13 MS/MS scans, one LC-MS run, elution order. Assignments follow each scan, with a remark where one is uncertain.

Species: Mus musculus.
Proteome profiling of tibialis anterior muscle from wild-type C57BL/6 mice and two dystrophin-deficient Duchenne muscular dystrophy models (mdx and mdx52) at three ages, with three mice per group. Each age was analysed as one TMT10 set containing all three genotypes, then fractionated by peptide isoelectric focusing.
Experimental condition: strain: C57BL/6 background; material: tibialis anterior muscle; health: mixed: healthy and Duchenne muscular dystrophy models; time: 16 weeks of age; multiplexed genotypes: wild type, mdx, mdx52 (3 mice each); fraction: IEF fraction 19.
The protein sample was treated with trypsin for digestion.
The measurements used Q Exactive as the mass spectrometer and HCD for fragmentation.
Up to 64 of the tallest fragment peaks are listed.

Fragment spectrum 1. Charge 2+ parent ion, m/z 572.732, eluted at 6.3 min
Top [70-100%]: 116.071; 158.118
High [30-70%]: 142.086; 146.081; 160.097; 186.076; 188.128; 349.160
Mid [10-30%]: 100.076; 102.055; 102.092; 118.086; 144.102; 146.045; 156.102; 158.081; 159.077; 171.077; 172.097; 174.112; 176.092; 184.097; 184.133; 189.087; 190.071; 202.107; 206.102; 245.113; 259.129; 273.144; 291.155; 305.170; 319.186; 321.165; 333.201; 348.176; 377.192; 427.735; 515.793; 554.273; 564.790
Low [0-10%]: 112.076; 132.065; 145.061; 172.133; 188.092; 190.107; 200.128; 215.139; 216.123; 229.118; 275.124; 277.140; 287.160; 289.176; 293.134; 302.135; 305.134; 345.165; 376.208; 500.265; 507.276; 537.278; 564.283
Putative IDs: unassigned

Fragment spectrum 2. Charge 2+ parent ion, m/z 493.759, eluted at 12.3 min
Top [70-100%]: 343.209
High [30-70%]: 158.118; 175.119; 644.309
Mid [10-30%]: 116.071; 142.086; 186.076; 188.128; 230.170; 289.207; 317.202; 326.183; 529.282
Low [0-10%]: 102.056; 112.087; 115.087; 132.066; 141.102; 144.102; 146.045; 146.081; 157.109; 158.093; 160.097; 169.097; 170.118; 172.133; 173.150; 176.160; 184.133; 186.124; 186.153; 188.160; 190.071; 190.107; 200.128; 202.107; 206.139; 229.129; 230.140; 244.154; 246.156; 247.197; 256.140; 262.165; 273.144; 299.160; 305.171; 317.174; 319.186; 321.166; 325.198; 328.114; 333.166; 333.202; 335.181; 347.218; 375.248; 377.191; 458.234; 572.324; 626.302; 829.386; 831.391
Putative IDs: {"[TMT6plex]-SPDDPAR": "secure"}
Modifications: a TMT 6/10/11-plex tag on the N-terminus; Matched intensity: 60%; Species: Mus musculus; Order not fixed by the main ion series: P2-D3
Annotated peaks: imm. R-NH3 at 112.087 | int. PA-CO at 141.102 | y1-H2O at 157.109 | y1-NH3 at 158.093 | int. PA at 169.097 | y1 at 175.119 | y2-NH3 at 229.129 | intact tag at 230.170 | y2 at 246.156 | a1 at 289.207 | b1 at 317.202 | y3-H2O at 325.198 | y3-NH3 at 326.183 | int. PDD at 328.114 | y3 at 343.209 | y4 at 458.234 | b3 at 529.282 | b4-H2O at 626.302 | b4 at 644.309

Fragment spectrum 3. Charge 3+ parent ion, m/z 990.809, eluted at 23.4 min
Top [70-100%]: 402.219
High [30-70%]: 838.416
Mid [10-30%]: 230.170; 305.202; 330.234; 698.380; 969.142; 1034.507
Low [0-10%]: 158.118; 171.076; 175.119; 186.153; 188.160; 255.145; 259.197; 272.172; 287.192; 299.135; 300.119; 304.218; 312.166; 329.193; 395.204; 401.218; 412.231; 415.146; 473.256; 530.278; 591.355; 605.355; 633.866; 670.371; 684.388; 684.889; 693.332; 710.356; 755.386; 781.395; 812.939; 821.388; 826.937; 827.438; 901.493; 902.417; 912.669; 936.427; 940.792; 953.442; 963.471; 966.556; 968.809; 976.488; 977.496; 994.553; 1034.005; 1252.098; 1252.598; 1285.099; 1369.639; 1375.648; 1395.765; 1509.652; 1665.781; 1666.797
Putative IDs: not identified

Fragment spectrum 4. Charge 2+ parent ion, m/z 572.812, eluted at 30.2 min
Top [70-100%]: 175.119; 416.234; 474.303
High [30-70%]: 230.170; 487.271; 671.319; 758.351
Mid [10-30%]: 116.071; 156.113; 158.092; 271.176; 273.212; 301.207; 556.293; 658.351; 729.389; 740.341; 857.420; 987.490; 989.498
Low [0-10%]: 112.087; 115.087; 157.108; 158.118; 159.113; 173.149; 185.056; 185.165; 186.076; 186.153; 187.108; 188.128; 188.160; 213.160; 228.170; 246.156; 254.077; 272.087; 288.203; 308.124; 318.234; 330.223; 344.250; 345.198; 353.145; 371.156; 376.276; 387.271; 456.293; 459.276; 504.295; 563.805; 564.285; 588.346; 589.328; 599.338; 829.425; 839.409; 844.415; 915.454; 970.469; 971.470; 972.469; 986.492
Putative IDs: {"[TMT6plex]-ADLESPQR": "uncertain"}
Annotated peaks: imm. R-NH3 at 112.087 | y1-H2O at 157.108 | y1-NH3 at 158.092 | y1 at 175.119 | intact tag at 230.170 | a1 at 273.212 | b1 at 301.207 | b2 at 416.234 | precursor-H2O^2+ at 563.805 | y6 at 729.389 | y7 at 844.415

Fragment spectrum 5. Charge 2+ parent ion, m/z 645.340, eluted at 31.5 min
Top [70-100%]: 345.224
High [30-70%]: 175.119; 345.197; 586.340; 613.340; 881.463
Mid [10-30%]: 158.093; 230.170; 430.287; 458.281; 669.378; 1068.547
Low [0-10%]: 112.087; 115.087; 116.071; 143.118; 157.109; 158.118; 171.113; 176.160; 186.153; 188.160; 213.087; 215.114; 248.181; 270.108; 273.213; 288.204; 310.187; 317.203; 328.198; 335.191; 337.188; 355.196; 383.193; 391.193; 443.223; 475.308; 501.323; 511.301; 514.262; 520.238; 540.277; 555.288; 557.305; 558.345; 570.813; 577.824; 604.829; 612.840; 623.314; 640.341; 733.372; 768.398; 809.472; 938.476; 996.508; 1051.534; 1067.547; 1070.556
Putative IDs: {"[TMT6plex]-DIQM[Oxidation]PDGIR": "secure"}
Modifications: a TMT 6/10/11-plex tag on the N-terminus and oxidation on M4; Matched intensity: 83%; Species: Mus musculus; Order not fixed by the main ion series: P5-D6
Annotated peaks: imm. R-NH3 at 112.087 | int. GI-CO at 143.118 | y1-H2O at 157.109 | y1-NH3 at 158.093 | int. GI at 171.113 | y1 at 175.119 | int. PD at 213.087 | intact tag at 230.170 | int. PDG at 270.108 | y2 at 288.204 | a1 at 317.203 | y3-NH3 at 328.198 | b1 at 345.197 | y3 at 345.224 | int. PDGI at 383.193 | a2 at 430.287 | y4-NH3 at 443.223 | b2 at 458.281 | y5-NH3 at 540.277 | y5 at 557.305 | a3 at 558.345 | b3 at 586.340 | precursor-CH4SO^2+ at 613.340 | y6-CH4SO at 640.341 | b4-CH4SO at 669.378 | b4 at 733.372 | y7-CH4SO at 768.398 | b6-CH4SO at 881.463 | b7-CH4SO at 938.476

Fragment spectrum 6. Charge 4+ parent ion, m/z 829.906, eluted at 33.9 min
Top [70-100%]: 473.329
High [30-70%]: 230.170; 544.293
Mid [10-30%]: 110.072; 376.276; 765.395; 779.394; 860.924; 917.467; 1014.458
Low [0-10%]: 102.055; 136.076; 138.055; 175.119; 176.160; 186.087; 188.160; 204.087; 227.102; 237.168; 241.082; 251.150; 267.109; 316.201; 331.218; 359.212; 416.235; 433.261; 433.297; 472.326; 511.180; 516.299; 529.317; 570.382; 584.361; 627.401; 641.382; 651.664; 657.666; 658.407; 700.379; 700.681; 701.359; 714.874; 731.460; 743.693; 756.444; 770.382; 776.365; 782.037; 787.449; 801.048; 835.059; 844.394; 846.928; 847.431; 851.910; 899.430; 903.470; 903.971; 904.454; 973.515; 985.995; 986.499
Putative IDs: {"[TMT6plex]-EGQPEEDGK[TMT6plex]EYLHEEDGEEGQPK[TMT6plex]": "secure"}
Modifications: a TMT 6/10/11-plex tag on the N-terminus, a TMT 6/10/11-plex tag on K9 and a TMT 6/10/11-plex tag on K23; Matched intensity: 77%; Species: Mus musculus; Order not fixed by the main ion series: P4-E5, G8-K9, G20-Q21
Annotated peaks: imm. E at 102.055 | imm. H at 110.072 | imm. Y at 136.076 | int. GQ at 186.087 | int. PE at 227.102 | intact tag at 230.170 | y2^2+ at 237.168 | int. LH at 251.150 | int. HE at 267.109 | a1 at 331.218 | b1 at 359.212 | y1 at 376.276 | b2 at 416.235 | y2 at 473.329 | int. HEED at 511.180 | a3 at 516.299 | b3 at 544.293 | y3-NH3 at 584.361 | y4-NH3 at 641.382 | b13^3+ at 657.666 | y4 at 658.407 | b14^3+ at 700.681 | b9^2+ at 714.874 | b15^3+ at 743.693 | b5 at 770.382 | b10^2+ at 779.394 | b16^3+ at 782.037 | y5 at 787.449 | b17^3+ at 801.048 | b11^2+ at 860.924 | b6 at 899.430 | b12^2+ at 917.467 | y7 at 973.515 | b13^2+ at 985.995 | b13^2+ M+1 at 986.499 | b7 at 1014.458

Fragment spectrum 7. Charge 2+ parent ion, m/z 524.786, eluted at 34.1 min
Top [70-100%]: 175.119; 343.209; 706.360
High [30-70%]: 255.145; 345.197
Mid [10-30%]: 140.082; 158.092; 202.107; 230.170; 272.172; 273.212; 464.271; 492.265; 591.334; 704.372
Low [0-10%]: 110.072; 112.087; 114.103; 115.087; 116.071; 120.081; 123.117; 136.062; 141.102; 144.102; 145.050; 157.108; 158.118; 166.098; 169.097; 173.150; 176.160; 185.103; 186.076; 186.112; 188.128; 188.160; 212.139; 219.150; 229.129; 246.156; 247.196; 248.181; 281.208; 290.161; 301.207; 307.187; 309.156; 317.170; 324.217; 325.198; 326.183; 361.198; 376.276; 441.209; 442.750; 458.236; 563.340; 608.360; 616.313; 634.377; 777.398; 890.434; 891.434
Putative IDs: {"[TMT6plex]-DFVDAPR": "secure"}
Modifications: a TMT 6/10/11-plex tag on the N-terminus; Matched intensity: 73%; Species: Mus musculus; Order not fixed by the main ion series: none
Annotated peaks: imm. R-NH3 at 112.087 | imm. F at 120.081 | int. AP-CO at 141.102 | y1-H2O at 157.108 | y1-NH3 at 158.092 | int. AP at 169.097 | y1 at 175.119 | intact tag at 230.170 | y2-NH3 at 255.145 | y2 at 272.172 | y3-H2O at 325.198 | y3-NH3 at 326.183 | y3 at 343.209 | b1 at 345.197 | y4-NH3 at 441.209 | y4 at 458.236 | a2 at 464.271 | b2 at 492.265 | a3 at 563.340 | b3 at 591.334 | y6 at 704.372 | b4 at 706.360 | b5 at 777.398

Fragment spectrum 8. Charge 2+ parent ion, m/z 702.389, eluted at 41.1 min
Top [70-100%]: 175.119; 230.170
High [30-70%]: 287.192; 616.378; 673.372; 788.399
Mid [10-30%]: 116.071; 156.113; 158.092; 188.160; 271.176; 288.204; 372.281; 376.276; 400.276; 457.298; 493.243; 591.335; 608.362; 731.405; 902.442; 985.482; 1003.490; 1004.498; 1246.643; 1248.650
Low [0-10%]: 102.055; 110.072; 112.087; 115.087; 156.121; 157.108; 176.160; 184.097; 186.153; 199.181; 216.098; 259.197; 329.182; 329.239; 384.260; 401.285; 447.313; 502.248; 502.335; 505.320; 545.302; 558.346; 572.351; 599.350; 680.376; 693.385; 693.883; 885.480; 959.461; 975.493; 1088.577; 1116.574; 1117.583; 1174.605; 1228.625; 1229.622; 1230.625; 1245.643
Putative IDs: {"[TMT6plex]-GLGTDDNTLIR": "secure"}
Modifications: a TMT 6/10/11-plex tag on the N-terminus; Matched intensity: 70%; Species: Mus musculus; Order not fixed by the main ion series: none
Annotated peaks: imm. R-NH3 at 112.087 | y1-H2O at 157.108 | y1-NH3 at 158.092 | y1 at 175.119 | int. NT at 216.098 | intact tag at 230.170 | a1 at 259.197 | y2-NH3 at 271.176 | b1 at 287.192 | y2 at 288.204 | int. NTL at 329.182 | a2 at 372.281 | y3-NH3 at 384.260 | b2 at 400.276 | y3 at 401.285 | b3 at 457.298 | y4 at 502.335 | b4 at 558.346 | y5-NH3 at 599.350 | y5 at 616.378 | b5 at 673.372 | precursor-H2O^2+ at 693.385 | precursor-H2O^2+ M+1 at 693.883 | y6 at 731.405 | b6 at 788.399 | b7 at 902.442 | a8 at 975.493 | b8-H2O at 985.482 | b8 at 1003.490 | y9 at 1004.498 | a9 at 1088.577 | b9 at 1116.574 | y10 at 1117.583

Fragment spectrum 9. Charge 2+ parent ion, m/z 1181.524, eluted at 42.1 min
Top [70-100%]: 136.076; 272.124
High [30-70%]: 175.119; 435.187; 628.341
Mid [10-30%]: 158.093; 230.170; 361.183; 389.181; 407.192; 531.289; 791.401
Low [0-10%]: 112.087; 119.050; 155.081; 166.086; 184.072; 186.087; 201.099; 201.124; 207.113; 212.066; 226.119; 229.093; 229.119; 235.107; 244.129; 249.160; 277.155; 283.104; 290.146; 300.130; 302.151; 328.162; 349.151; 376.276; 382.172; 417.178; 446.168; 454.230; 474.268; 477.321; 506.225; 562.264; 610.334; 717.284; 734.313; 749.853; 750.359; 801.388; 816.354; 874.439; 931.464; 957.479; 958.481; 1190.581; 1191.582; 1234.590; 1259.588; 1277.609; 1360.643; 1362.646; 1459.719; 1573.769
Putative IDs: no confident match

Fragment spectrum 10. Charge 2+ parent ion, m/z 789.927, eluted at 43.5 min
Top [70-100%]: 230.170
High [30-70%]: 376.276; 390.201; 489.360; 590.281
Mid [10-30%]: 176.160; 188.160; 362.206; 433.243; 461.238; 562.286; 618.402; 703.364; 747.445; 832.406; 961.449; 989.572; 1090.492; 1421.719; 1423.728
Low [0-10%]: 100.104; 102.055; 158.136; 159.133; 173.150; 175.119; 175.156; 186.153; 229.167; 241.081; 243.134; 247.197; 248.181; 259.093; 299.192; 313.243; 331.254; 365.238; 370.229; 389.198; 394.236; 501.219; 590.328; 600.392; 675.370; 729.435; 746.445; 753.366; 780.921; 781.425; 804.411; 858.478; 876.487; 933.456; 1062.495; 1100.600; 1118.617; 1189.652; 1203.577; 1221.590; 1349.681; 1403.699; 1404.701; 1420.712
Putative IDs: {"[TMT6plex]-C[Carbamidomethyl]AELEEELK[TMT6plex]": "secure"}
Modifications: a TMT 6/10/11-plex tag on the N-terminus, carbamidomethylation on C1 and a TMT 6/10/11-plex tag on K9; Matched intensity: 81%; Species: Mus musculus; Order not fixed by the main ion series: none
Annotated peaks: imm. E at 102.055 | intact tag at 230.170 | int. EE-H2O at 241.081 | int. EL at 243.134 | int. EE at 259.093 | a1 at 362.206 | y1 at 376.276 | b1 at 390.201 | a2 at 433.243 | b2 at 461.238 | y2 at 489.360 | int. ELEE at 501.219 | a3 at 562.286 | b3 at 590.281 | y3-H2O at 600.392 | y3 at 618.402 | a4 at 675.370 | b4 at 703.364 | y4-H2O at 729.435 | y4 at 747.445 | precursor-H2O^2+ at 780.921 | precursor-H2O^2+ M+1 at 781.425 | a5 at 804.411 | b5 at 832.406 | y5-H2O at 858.478 | y5 at 876.487 | a6 at 933.456 | b6 at 961.449 | y6 at 989.572 | a7 at 1062.495 | b7 at 1090.492 | y7-H2O at 1100.600 | y7 at 1118.617 | y8 at 1189.652 | b8 at 1203.577

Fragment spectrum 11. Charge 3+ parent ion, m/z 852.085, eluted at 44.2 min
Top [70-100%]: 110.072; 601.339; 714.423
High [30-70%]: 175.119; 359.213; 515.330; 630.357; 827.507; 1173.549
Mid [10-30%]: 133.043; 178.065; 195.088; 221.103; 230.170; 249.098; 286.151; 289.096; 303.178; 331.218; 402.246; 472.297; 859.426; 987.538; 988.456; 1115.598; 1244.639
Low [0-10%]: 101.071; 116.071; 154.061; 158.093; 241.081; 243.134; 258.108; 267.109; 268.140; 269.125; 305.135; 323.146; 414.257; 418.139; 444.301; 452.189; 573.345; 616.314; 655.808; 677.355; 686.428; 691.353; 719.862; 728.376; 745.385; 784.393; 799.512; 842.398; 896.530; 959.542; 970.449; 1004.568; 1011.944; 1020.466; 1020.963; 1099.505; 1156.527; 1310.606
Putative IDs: {"[TMT6plex]-EIELLC[Carbamidomethyl]QEHGQENDDLVQR": "secure"}
Modifications: a TMT 6/10/11-plex tag on the N-terminus and carbamidomethylation on C6; Matched intensity: 89%; Species: Mus musculus; Order not fixed by the main ion series: Q11-E12
Annotated peaks: imm. Q at 101.071 | imm. H at 110.072 | imm. C(cam) at 133.043 | y1-NH3 at 158.093 | y1 at 175.119 | int. HG at 195.088 | intact tag at 230.170 | int. IE at 243.134 | int. EH-H2O at 249.098 | int. QE at 258.108 | int. EH at 267.109 | y2-NH3 at 286.151 | int. C[Carbamidomethyl]Q at 289.096 | y2 at 303.178 | int. HGQ at 323.146 | a1 at 331.218 | b1 at 359.213 | y3 at 402.246 | int. C[Carbamidomethyl]QE at 418.139 | a2 at 444.301 | int. QEHG at 452.189 | b2 at 472.297 | y4 at 515.330 | a3 at 573.345 | b3 at 601.339 | y5 at 630.357 | y11^2+ at 655.808 | a4 at 686.428 | b9^2+ at 691.353 | b4 at 714.423 | b10^2+ at 719.862 | y6 at 745.385 | a5 at 799.512 | b5 at 827.507 | y7-NH3 at 842.398 | y7 at 859.426 | a6 at 959.542 | b6 at 987.538 | b15-NH3^2+ at 1011.944 | b15^2+ at 1020.466 | b15^2+ M+1 at 1020.963 | y9-NH3 at 1099.505 | b7 at 1115.598 | y10-NH3 at 1156.527 | y10 at 1173.549 | b8 at 1244.639 | y11 at 1310.606

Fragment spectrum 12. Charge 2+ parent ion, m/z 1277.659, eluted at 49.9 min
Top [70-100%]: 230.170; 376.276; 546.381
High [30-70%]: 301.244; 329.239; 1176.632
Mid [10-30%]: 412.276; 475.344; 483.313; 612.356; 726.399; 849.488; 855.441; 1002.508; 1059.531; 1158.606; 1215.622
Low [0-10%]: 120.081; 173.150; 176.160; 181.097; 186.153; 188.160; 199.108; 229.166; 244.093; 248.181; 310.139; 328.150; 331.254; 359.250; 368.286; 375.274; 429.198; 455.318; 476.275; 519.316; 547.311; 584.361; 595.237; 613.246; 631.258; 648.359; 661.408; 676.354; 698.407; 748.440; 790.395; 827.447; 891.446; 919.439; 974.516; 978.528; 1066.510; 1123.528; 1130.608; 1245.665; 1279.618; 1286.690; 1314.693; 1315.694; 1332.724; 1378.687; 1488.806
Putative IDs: {"[TMT6plex]-VM[Oxidation]AENEFGVGVPTETSDAVK[TMT6plex]": "secure"}
Modifications: a TMT 6/10/11-plex tag on the N-terminus, oxidation on M2 and a TMT 6/10/11-plex tag on K20; Matched intensity: 90%; Species: Mus musculus; Order not fixed by the main ion series: P12-T13
Annotated peaks: imm. F at 120.081 | int. PT-H2O at 181.097 | int. PT at 199.108 | intact tag at 230.170 | int. EN at 244.093 | a1 at 301.244 | int. PTE-H2O at 310.139 | int. PTE at 328.150 | b1 at 329.239 | y1-NH3 at 359.250 | y1 at 376.276 | b2-CH4SO at 412.276 | int. PTET at 429.198 | y2 at 475.344 | b2 at 476.275 | b3-CH4SO at 483.313 | a3 at 519.316 | y3 at 546.381 | b3 at 547.311 | b4-CH4SO at 612.356 | int. PTETSD at 631.258 | a4 at 648.359 | y4 at 661.408 | b4 at 676.354 | b5-CH4SO at 726.399 | y5 at 748.440 | b5 at 790.395 | y6 at 849.488 | b6-CH4SO at 855.441 | a6 at 891.446 | b6 at 919.439 | y7 at 978.528 | b7-CH4SO at 1002.508 | b8-CH4SO at 1059.531 | b7 at 1066.510 | b8 at 1123.528 | b9-CH4SO at 1158.606 | y9 at 1176.632 | b10-CH4SO at 1215.622 | precursor-CH4SO^2+ at 1245.665 | b10 at 1279.618 | b11-CH4SO at 1314.693 | y11-NH3 at 1315.694 | y11 at 1332.724 | b11 at 1378.687 | y13 at 1488.806

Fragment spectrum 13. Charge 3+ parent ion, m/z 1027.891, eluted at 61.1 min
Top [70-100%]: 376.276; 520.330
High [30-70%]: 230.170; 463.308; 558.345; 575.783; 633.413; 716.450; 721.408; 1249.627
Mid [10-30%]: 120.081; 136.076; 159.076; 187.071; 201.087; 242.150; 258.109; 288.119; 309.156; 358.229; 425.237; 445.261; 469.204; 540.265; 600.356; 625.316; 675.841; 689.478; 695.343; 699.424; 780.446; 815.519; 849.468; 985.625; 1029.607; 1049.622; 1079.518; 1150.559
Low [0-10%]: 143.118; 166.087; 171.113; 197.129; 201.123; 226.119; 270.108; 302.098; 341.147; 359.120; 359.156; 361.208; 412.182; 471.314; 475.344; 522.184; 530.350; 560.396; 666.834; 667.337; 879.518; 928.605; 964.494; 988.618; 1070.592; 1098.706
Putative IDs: {"[TMT6plex]-TNLYQDDAVTGEAAGLALGLVM[Oxidation]LGSK[TMT6plex]": "secure"}
Modifications: a TMT 6/10/11-plex tag on the N-terminus, oxidation on M22 and a TMT 6/10/11-plex tag on K26; Matched intensity: 71%; Species: Mus musculus; Order not fixed by the main ion series: T1-N2, T10-L18, G19-L20
Annotated peaks: imm. Y at 136.076 | int. AV-CO at 143.118 | int. TG at 159.076 | int. AV at 171.113 | int. DA at 187.071 | int. EA at 201.087 | int. VT at 201.123 | intact tag at 230.170 | int. AGL at 242.150 | int. GEA at 258.109 | int. TGE-H2O at 270.108 | int. TGE at 288.119 | int. DDA at 302.098 | int. QDD at 359.120 | int. TGEA at 359.156 | y1 at 376.276 | b2 at 445.261 | y2 at 463.308 | y3 at 520.330 | int. YQDD at 522.184 | a3 at 530.350 | b3 at 558.345 | y4 at 633.413 | y5-CH4SO at 716.450 | b4 at 721.408 | y5 at 780.446 | y6-CH4SO at 815.519 | b5 at 849.468 | y6 at 879.518 | y7-CH4SO at 928.605 | b6 at 964.494 | y8-CH4SO at 985.625 | y8 at 1049.622 | b7 at 1079.518 | y9-CH4SO at 1098.706 | b8 at 1150.559 | b9 at 1249.627